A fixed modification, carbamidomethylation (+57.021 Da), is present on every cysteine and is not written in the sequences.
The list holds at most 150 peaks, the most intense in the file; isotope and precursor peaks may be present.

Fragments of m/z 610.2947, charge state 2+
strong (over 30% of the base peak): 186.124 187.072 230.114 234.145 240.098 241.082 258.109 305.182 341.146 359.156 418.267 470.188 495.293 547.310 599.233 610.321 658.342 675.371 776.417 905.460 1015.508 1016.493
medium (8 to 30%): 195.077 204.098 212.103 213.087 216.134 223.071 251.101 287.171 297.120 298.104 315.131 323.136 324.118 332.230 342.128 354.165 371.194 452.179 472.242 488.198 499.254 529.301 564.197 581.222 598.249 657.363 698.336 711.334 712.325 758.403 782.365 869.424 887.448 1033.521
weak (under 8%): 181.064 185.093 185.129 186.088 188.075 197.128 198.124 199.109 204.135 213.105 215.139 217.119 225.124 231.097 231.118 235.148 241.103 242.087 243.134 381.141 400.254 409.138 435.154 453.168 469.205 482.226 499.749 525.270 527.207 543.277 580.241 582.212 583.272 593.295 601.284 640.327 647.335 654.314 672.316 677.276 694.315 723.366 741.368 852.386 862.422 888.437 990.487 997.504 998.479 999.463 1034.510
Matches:
  GEQETQELASK (0.99)
Modified residues: none | Precursor error: +1.7 ppm | Matched intensity: 64% | Protein: Transcriptional regulator protein Pur-beta (PURB, Q96QR8) | Protein positions: 27-37 | Species: Homo sapiens | Observed mass: 1218.575 Da | Specificity: one end was not made by the enzyme
Peak identities:
776.417  y7
234.145  y2
305.182  y3
418.267  y4
547.310  y5
258.109  EQ internal
187.072  b2
905.460  y8
1015.508  y9-H2O
359.156  QET internal
230.114  TQ internal
658.342  y6-NH3
341.146  QET-H2O internal
240.098  EQ-H2O internal
675.371  y6
1016.493  y9-NH3
212.103  TQ-H2O internal
315.131  b3
216.134  y2-H2O
213.087  ET-H2O internal
887.448  y8-H2O
529.301  y5-H2O
371.194  QEL internal
297.120  b3-H2O
758.403  y7-H2O
488.198  EQET internal
1033.521  y9
472.242  TQEL internal
298.104  b3-NH3
287.171  y3-H2O
657.363  y6-H2O
243.134  EL internal
888.437  y8-NH3
215.139  EL-CO internal
601.284  precursor-H2O++
235.148  y2 iso1
185.129  LA internal
400.254  y4-H2O
188.075  b2 iso1
231.097  ET internal
225.124  EL-H2O internal
527.207  b5-H2O
217.119  y2-NH3
231.118  TQ internal iso1
241.103  EQ-H2O internal iso1
213.105  TQ-H2O internal iso1

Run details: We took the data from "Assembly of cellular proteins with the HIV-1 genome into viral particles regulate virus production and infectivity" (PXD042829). Sample organism: Homo sapiens. The study profiles the host RNA-binding proteins bound to the HIV-1 genomic RNA inside virions, using in virion RNA interactome capture (UV cross-linking and oligo(dT) capture of particles from infected SupT1 cells, against non-irradiated and mock controls). Further datasets are the Rev protein interactome (Flag IP from infected SupT1 cells against untagged Rev), PURA/PURB-EGFP interactomes in Jurkat cells, and the SupT1 whole-cell proteome. Experimental condition: strain: Jurkat Flp-In T-REx; material: GFP-trap immunoprecipitate from cell lysate. Digest: trypsin. Acquisition instrument: Q Exactive. Multiply charged fragments may be listed at their singly charged m/z, since the data were charge-deconvoluted.